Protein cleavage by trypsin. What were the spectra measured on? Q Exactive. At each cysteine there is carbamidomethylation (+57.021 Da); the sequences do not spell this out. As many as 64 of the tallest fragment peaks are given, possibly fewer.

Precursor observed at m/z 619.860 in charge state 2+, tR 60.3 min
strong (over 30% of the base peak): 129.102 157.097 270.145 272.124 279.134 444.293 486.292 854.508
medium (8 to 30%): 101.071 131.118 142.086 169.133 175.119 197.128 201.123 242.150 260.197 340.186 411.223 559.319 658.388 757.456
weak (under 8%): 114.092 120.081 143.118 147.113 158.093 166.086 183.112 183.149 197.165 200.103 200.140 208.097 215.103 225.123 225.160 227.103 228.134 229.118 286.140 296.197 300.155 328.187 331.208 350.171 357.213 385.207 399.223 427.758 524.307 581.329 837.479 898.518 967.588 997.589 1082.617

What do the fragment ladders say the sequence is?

The 2+ precursor at m/z 619.860 corresponds to a neutral mass of 1237.705 Da.

y series, reading in from the C-terminus, initial value water plus a proton (19.018):
y1 175.119: +156.101 = R
y(n) 331.208: +156.089 = a mass that would fit R, or G + V
y(n) 444.293: +113.085 = L/I
y(n) 559.319: +115.026 = D
y(n) 658.388: +99.069 = V
y(n) 757.456: +99.068 = V
y(n) 854.508: +97.052 = P
y(n) 967.588: +113.080 = L/I
y(n) 1082.617: +115.029 = D
MH+ minus the last y ion: 156.10 = a mass that would fit R, or G + V

b-ion series, N-terminus onward, starting at 1.007 (a proton):
b(n) 157.097: +156.090 = a mass that would fit R, or G + V
b(n) 272.124: +115.027 = D
b(n) 385.207: +113.083 = L/I
b(n) 581.329: +196.122 = a mass that would fit P + V

Partial sequence: <156.090>DLPVVDL<156.089>R. L stands for leucine or isoleucine, which have the same mass.

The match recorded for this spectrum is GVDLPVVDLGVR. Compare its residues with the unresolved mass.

- GV: calculated 156.090, observed 156.090
- GV: calculated 156.090, observed 156.089
Calculated mass 1237.703 Da; observed 1237.705 Da.

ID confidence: 0.99
Assignments:
| m/z | ion |
|---|---|
| 129.10 | a(2) |
| 157.10 | b(2) |
| 158.09 | y(1)-NH3 |
| 169.13 | internal-PV-CO |
| 175.12 | y(1) |
| 197.13 | internal-PV |
| 201.12 | internal-DL-CO |
| 215.10 | internal-VD |
| 229.12 | internal-DL |
| 272.12 | b(3) |
| 286.14 | internal-DLG |
| 296.20 | internal-PVV |
| 328.19 | internal-VDL |
| 331.21 | y(3) |
| 357.21 | a(4) |
| 385.21 | b(4) |
| 411.22 | internal-PVVD |
| 427.76 | y(8)(2+) |
| 444.29 | y(4) |
| 524.31 | internal-PVVDL |
| 559.32 | y(5) |
| 581.33 | b(6) |
| 658.39 | y(6) |
| 757.46 | y(7) |
| 837.48 | y(8)-NH3 |
| 854.51 | y(8) |
| 967.59 | y(9) |
| 1082.62 | y(10) |